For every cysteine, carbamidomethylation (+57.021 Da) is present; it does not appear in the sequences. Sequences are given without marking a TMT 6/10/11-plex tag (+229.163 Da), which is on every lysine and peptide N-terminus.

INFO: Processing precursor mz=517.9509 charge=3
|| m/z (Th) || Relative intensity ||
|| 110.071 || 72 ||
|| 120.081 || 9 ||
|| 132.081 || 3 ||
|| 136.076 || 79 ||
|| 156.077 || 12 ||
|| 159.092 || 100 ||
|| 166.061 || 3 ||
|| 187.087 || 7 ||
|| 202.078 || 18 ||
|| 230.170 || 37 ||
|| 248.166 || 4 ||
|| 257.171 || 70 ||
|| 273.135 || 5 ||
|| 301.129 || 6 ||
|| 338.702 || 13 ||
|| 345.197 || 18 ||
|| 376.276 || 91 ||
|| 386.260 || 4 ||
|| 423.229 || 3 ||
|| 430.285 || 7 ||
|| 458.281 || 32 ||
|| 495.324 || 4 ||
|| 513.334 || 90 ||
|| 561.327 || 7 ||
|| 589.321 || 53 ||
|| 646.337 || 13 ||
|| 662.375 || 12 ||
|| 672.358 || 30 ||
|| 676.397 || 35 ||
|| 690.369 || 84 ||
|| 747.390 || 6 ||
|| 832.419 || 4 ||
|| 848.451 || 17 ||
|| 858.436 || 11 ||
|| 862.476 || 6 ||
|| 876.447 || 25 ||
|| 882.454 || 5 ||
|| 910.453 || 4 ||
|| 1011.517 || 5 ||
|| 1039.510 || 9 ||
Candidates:
* DLMTWYHK [firm]
Modified residues: only the fixed ones | Explained intensity: 91% | Bonds covered: 7 of 7 | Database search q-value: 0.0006 | Residues whose order the peaks leave open: none
Ions assigned: immonium W = 159.092, y1 = 376.276, y2 = 513.334, b4 = 690.369, immonium Y = 136.076, immonium H = 110.071, y2++ = 257.171, b3 = 589.321, whole tag = 230.170, y3 = 676.397, b2 = 458.281, b4-H2O = 672.358, b5 = 876.447, b1 = 345.197, a5 = 848.451, y3++ = 338.702, a4 = 662.375, b5-H2O = 858.436, b6 = 1039.510, a2 = 430.285, a3 = 561.327, internal YH = 301.129, y4 = 862.476, a6 = 1011.517, internal YH-CO = 273.135, y2-H2O = 495.324, y4-NH3++ = 423.229

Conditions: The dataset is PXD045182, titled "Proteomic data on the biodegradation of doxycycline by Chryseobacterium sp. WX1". Sample: Chryseobacterium sp. P567. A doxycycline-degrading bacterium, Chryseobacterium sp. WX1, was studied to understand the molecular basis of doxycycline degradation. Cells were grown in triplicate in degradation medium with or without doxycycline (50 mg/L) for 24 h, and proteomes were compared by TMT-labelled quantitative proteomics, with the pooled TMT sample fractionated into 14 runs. The sample: strain: WX1; material: cells; time: 24 h; medium: doxycycline degradation medium. Proteins were digested with trypsin. The instrument in this experiment was Orbitrap Exploris 480; ions were fragmented by HCD.